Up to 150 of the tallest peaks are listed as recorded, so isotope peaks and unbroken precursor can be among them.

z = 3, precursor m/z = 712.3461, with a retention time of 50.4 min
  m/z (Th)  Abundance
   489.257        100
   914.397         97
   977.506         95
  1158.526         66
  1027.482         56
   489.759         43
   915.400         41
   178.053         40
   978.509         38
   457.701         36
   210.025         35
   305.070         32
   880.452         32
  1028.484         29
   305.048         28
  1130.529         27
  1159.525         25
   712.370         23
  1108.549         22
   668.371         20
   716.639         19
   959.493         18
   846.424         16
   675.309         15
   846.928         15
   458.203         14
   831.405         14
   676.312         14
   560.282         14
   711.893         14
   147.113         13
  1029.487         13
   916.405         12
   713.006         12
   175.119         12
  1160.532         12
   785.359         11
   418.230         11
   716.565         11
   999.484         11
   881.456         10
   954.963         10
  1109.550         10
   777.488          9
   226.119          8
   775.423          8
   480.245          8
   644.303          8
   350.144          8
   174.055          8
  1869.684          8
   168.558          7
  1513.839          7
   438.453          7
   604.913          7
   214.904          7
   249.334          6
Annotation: y1 +K 147.113, y4 +N(deam)GV 418.230, y6 +HL 668.371, y8 +PD 880.452, y9 +P 977.506, y9++ 489.257, y10 +M 1108.549, b7 785.359, b8 +E 914.397, b8++ 457.701, b9 +I 1027.482, b10 +M 1158.526, y9-H2O 959.493, a9 999.484, a10 1130.529, internal PDH 350.144, internal PPDHL 560.282, internal PPDHLN(deam) 675.309, b8++ M+1 458.203, y9++ M+1 489.759, y8 M+1 881.456, b8 M+1 915.400, b8 M+2 916.405, y9 M+1 978.509, b9 M+1 1028.484, b9 M+2 1029.487, y10 M+1 1109.550, b10 M+1 1159.525, b10 M+2 1160.532
Best candidate: AANREENEIMPPDHLN(deam)GVK, fairly confident
Formula: C89H143N27O32S; Calculated monoisotopic mass: 2134.0113 Da; Precursor error: +2.4 ppm; Explained intensity: 70%; Cleavages seen: 8 of 18; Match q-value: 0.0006; Precursor neutral mass: 2134.016 Da; Order not shown by the fragments: A1-N7, P12-D13, H14-L15, N16-V18

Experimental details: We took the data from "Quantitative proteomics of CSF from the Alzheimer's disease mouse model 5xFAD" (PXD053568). Organism of origin: Mus musculus. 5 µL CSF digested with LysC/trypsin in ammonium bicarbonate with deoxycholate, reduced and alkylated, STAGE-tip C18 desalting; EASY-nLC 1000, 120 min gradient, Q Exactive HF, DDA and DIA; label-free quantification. Sample details: material: cerebrospinal fluid. The protein sample was treated with trypsin for digestion. Peptides were fragmented with HCD and the spectra were recorded on Q Exactive HF.